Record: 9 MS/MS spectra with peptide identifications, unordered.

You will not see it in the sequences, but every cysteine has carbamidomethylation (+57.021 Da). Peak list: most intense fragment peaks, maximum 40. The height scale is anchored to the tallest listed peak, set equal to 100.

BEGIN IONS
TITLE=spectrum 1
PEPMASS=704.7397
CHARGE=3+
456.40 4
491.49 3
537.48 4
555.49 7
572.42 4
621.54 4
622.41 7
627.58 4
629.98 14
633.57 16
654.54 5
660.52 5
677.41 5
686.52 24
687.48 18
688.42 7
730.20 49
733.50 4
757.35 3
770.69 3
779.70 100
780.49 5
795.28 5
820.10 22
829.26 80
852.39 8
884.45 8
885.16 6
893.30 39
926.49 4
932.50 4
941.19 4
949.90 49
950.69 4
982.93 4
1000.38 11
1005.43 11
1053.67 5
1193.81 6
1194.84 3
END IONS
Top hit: LTLQVVSIDEQGKLNVSIR
Reliability: secure, 99%
Assignments: b5-H2O+ = 537.48; b5+ = 555.49; y10++ = 572.42; y11++ = 629.98; b12-H2O++ or y17+++ = 633.57; b6+ = 654.54; y12++ = 686.52; y13++ = 730.20; y14++ = 779.70; b15++ or y15-H2O++ = 820.10; y15++ = 829.26; y16-H2O++ or y16-NH3++ = 884.45; y16++ = 893.30; y17++ = 949.90; y18++ = 1000.38

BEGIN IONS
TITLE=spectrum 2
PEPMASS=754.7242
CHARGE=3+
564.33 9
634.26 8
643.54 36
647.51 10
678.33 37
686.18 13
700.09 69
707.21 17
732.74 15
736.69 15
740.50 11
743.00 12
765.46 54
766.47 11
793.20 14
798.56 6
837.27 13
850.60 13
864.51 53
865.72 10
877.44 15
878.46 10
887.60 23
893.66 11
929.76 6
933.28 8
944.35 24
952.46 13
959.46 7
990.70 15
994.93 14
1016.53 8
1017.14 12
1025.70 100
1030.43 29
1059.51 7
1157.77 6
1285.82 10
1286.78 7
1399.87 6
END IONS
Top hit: VLYITAHPFNELVSNSMAAGK
Reliability: secure, 99%
Assignments: y6+ = 564.33; b11-H2O++ = 634.26; b11++ = 643.54; y7+ = 678.33; b12++ = 700.09; y14++ = 732.74; b13-H2O++ = 740.50; y8+ = 765.46; y8+ iso1 = 766.47; b14++ = 793.20; b7+ = 798.56; y16++ = 837.27; y9+ = 864.51; b8-H2O+ = 877.44; b8-H2O+ iso1 = 878.46; y17++ = 887.60; b16++ = 893.66; y18++ = 944.35; b18++ = 994.93; y19-H2O++ = 1016.53; y19++ = 1025.70; b19++ = 1030.43; b11+ = 1285.82; b11+ iso1 = 1286.78

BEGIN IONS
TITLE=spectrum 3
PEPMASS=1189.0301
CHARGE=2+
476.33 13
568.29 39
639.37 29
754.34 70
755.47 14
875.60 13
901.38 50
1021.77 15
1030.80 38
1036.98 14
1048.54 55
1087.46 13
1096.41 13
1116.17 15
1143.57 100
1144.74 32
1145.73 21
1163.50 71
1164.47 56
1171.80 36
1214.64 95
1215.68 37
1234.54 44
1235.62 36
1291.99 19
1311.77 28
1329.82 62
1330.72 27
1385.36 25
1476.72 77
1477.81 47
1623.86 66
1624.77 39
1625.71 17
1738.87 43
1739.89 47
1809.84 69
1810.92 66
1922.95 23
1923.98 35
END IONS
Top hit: DAMHLADFFDAPYEMFLESK
Reliability: secure, 99%
Assignments: y4+ = 476.33; b5+ = 568.29; b6+ = 639.37; b7+ or y6+ = 754.34; b8+ = 901.38; y17-H2O++ = 1021.77; y17++ = 1030.80; b9+ = 1048.54; y18++ = 1096.41; b19++ = 1116.17; y9+ = 1143.57; y9+ iso1 = 1144.74; b10+ = 1163.50; b10+ iso1 = 1164.47; y10+ = 1214.64; y10+ iso1 = 1215.68; b11+ = 1234.54; b11+ iso1 = 1235.62; y11+ = 1329.82; y11+ iso1 = 1330.72; y12+ = 1476.72; y12+ iso1 = 1477.81; y13+ = 1623.86; y13+ iso1 = 1624.77; y14+ = 1738.87; y14+ iso1 = 1739.89; y15+ = 1809.84; y15+ iso1 = 1810.92; y16+ = 1922.95

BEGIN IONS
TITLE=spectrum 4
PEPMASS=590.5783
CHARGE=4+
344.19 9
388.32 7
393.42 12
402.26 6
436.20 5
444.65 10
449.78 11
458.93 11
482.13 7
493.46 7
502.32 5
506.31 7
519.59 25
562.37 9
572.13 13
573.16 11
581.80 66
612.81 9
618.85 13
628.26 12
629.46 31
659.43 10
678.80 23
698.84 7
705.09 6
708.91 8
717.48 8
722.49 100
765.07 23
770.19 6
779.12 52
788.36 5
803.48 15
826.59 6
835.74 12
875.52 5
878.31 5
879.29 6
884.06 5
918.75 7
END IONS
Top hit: TKLYPSLLSVDFLDLQHELK
Reliability: probable, 90%
Assignments: b7++ = 402.26; b8++ = 458.93; b9++ = 502.32; b4+ = 506.31; y9++ = 572.13; y16+++ = 618.85; y10++ = 629.46; y11++ = 678.80; y12++ = 722.49; y13++ = 779.12; b7+ = 803.48; y14++ = 835.74; y15++ = 879.29

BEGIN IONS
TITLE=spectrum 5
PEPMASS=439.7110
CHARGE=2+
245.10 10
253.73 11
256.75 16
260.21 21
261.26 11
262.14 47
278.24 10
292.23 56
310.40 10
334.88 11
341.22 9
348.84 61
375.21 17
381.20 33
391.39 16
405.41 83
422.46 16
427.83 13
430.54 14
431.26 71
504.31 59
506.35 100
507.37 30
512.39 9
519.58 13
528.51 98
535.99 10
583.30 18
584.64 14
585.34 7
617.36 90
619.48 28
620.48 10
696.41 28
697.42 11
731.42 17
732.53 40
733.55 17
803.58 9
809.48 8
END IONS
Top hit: FNIYHGQ
Reliability: secure, 98%
Assignments: b2-NH3+ = 245.10; b2+ = 262.14; y3+ = 341.22; b3+ = 375.21; y4+ = 504.31; y5+ = 617.36; y6+ = 731.42; b6+ = 732.53; b6+ iso1 = 733.55

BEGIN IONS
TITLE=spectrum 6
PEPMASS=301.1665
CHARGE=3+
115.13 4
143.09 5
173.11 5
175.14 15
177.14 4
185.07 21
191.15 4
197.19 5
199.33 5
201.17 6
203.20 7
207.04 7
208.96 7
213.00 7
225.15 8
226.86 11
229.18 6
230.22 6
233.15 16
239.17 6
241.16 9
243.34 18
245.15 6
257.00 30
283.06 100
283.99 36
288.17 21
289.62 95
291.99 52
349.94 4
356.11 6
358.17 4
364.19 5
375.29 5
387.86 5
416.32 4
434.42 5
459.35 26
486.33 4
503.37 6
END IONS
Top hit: KNDQQIR
Reliability: probable, 90%
Assignments: y1+ = 175.14; b2+ or b4++ = 243.34; y2+ = 288.17; b3+ = 358.17; y3+ = 416.32; b4+ = 486.33

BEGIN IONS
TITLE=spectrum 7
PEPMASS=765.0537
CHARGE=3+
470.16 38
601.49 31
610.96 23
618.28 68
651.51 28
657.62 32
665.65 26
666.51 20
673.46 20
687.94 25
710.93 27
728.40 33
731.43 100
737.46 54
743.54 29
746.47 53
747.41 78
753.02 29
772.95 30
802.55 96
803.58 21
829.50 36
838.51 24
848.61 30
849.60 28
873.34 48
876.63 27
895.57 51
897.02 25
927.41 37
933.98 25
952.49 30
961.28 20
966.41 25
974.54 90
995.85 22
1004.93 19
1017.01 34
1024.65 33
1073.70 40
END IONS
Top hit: MEGLFNAIKDTVTAAINNDGAK
Reliability: secure, 99%
Assignments: b11++ = 610.96; y6+ = 618.28; b12-H2O++ = 651.51; b13++ = 710.93; y7+ = 731.43; b14++ = 746.47; b15-H2O++ = 772.95; y8+ = 802.55; y8+ iso1 = 803.58; b16++ = 838.51; y9+ = 873.34; b8+ = 876.63; b17++ = 895.57; b18++ = 952.49; y10+ = 974.54; y20++ = 1017.01; y11+ = 1073.70

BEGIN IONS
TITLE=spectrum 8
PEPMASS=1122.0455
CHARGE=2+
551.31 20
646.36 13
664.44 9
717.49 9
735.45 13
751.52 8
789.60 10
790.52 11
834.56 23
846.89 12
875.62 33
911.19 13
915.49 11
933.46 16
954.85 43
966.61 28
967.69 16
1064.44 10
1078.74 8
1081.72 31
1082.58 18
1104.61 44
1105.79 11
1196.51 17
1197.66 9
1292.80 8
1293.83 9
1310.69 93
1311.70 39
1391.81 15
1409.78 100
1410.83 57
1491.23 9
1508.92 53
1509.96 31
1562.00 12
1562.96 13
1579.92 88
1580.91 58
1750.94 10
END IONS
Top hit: GYDSAGIAVVNDDNTTVFKEK
Reliability: secure, 99%
Assignments: b6+ or y4+ = 551.31; b7-H2O+ = 646.36; b7+ = 664.44; b8-H2O+ = 717.49; b8+ = 735.45; y6+ = 751.52; y14++ = 790.52; b9+ = 834.56; y15++ = 846.89; y16++ = 875.62; y17++ = 911.19; b10-H2O+ = 915.49; b10+ = 933.46; y18++ = 954.85; y8+ = 966.61; y8+ iso1 = 967.69; y9+ = 1081.72; y9+ iso1 = 1082.58; y10+ = 1196.51; y10+ iso1 = 1197.66; y11-H2O+ = 1292.80; y11-NH3+ = 1293.83; y11+ = 1310.69; y11+ iso1 = 1311.70; b14+ or y12-H2O+ = 1391.81; y12+ = 1409.78; y12+ iso1 = 1410.83; y13+ = 1508.92; y13+ iso1 = 1509.96; y14-H2O+ = 1562.00; y14-NH3+ = 1562.96; y14+ = 1579.92; y14+ iso1 = 1580.91

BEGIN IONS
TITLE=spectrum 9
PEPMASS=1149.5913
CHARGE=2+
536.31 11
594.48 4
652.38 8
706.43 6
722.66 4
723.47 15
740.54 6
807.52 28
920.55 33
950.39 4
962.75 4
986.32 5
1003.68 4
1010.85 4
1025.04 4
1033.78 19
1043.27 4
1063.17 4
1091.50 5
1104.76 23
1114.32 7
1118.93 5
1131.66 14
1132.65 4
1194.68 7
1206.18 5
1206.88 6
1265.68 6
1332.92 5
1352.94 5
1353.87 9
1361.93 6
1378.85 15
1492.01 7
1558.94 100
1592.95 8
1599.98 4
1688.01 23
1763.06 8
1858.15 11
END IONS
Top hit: AAANIGLEPEEVAIITGIGCSGR
Reliability: secure, 99%
Assignments: y5+ = 536.31; b7-NH3+ = 594.48; y7+ = 706.43; b8-NH3+ = 723.47; b8+ = 740.54; y8+ = 807.52; y9+ = 920.55; y19++ = 986.32; y10+ = 1033.78; y20++ = 1043.27; y11+ = 1104.76; y22++ = 1114.32; b12+ = 1194.68; b13+ = 1265.68; y13+ = 1332.92; b14-NH3+ = 1361.93; b14+ = 1378.85; b15+ = 1492.01; y15+ = 1558.94; b16+ = 1592.95; y16+ = 1688.01; b18+ = 1763.06; y18+ = 1858.15

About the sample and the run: Species sampled: Staphylococcus aureus subsp. aureus str. Newman. The proteins were cleaved with trypsin. Expect fragment mass errors of up to 0.5 m/z.